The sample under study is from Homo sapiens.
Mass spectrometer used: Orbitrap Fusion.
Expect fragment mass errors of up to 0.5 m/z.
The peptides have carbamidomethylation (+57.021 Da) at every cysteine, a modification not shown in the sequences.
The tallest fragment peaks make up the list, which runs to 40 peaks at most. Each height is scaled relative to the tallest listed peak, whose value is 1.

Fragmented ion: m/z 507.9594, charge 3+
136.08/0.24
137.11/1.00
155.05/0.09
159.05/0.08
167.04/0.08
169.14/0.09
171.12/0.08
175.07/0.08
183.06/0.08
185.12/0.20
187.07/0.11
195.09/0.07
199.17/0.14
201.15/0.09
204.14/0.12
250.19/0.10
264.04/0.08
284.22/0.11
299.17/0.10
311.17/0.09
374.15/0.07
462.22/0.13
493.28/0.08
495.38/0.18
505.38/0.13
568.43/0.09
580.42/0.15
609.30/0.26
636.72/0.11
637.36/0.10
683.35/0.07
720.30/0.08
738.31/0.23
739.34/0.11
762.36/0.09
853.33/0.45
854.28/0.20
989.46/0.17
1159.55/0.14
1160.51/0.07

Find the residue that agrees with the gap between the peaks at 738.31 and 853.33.
The residue matching the gap of 115.02 is aspartate (D), residue mass 115.03.

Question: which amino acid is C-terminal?
Residue: arginine (R).

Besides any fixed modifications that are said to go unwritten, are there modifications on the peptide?
Yes, modified as follows: a heavy SILAC label on K1, a heavy SILAC label on K6 and a heavy SILAC label on R12.

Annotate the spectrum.
* 136.08 = immonium Y
* 167.04 = y1-18
* 185.12 = y1
* 250.19 = b2
* 299.17 = y2
* 462.22 = y3
* 495.38 = y7^2+
* 505.38 = a5
* 580.42 = y9^2+
* 609.30 = y4
* 636.72 = y10^2+
* 720.30 = y5-18
* 738.31 = y5
* 739.34 = y5 13C
* 853.33 = y6
* 854.28 = y6 13C
* 989.46 = y7
* 1159.55 = y9
* 1160.51 = y9 13C

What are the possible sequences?
K[Label:13C(6)15N(2)]IIGLK[Label:13C(6)15N(2)]DEFYNR[Label:13C(6)15N(4)]
P(correct): 99%

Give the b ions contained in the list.
b2.

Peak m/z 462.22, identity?
Ion y3 is the peak at m/z 462.22: the last 3 residues (YNR), charge 1+.

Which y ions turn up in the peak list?
y1, y2, y3, y4, y5, y6, y7, y9 and y10.